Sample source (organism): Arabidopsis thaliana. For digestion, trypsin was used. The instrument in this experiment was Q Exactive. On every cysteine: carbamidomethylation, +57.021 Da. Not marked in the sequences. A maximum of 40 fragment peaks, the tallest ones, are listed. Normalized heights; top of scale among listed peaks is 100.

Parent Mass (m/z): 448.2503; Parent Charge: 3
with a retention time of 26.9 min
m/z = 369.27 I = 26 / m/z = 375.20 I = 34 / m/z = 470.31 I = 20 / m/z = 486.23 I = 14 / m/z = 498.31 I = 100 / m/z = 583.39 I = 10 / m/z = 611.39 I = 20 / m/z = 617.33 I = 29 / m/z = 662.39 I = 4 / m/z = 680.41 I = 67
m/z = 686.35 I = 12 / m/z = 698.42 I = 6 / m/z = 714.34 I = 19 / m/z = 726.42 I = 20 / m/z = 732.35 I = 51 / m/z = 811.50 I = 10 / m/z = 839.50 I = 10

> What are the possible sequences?
RVLELS(+27.99)LEEAR - probable, 90%

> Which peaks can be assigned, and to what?
| m/z | ion |
|---|---|
| 498.31 | b4 |
| 732.35 | y6 |
| 375.20 | y3 |
| 617.33 | y5 |
| 369.27 | b3 |
| 726.42 | b6 |
| 470.31 | a4 |
| 611.39 | b5 |
| 714.34 | y6-H2O |
| 486.23 | y4-H2O |
| 811.50 | a7 |
| 839.50 | b7 |
| 698.42 | a6 |

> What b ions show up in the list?
b3, b4, b5, b6 and b7.

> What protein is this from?
Chaperone protein ClpC1, chloroplastic (CLPC1, Q9FI56), residues 179 to 189 (other genes whose proteins hold it: 5).